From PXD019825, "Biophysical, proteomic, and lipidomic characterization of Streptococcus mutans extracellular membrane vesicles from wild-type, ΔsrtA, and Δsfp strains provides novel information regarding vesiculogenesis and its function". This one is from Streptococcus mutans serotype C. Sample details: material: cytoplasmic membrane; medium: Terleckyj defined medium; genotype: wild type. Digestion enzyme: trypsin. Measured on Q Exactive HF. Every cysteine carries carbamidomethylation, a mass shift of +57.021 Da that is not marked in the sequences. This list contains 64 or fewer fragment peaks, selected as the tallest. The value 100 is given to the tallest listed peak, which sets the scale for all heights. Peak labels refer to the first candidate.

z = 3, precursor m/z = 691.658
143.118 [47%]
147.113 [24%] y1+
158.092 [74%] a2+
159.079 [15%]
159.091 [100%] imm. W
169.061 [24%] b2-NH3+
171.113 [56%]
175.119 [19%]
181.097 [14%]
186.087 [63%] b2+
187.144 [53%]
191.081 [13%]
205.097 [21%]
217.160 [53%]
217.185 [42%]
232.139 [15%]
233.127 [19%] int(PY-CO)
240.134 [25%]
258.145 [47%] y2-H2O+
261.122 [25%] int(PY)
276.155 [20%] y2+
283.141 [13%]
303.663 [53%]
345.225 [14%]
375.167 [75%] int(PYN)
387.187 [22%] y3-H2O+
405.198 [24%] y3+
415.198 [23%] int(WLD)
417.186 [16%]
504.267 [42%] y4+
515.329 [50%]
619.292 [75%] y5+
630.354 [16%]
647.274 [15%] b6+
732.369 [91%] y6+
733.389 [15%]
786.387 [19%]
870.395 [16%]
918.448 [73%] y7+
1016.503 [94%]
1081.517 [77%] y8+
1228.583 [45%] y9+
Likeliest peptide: NASPYNPTFYWLDVEEK
Certainty: 0.99
Competing matches: none close
Mods: none | Calculated monoisotopic mass: 2071.9527 Da | Cleavages seen: 11 of 16 | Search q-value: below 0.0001 | From protein: Glycoside hydrolase family 25 protein (IGS65_004515, A0AAX1K624) | Taxon: Streptococcus mutans | Observed mass: 2071.952 Da | Order not shown by the fragments: N1-A2, S3-N6, P7-T8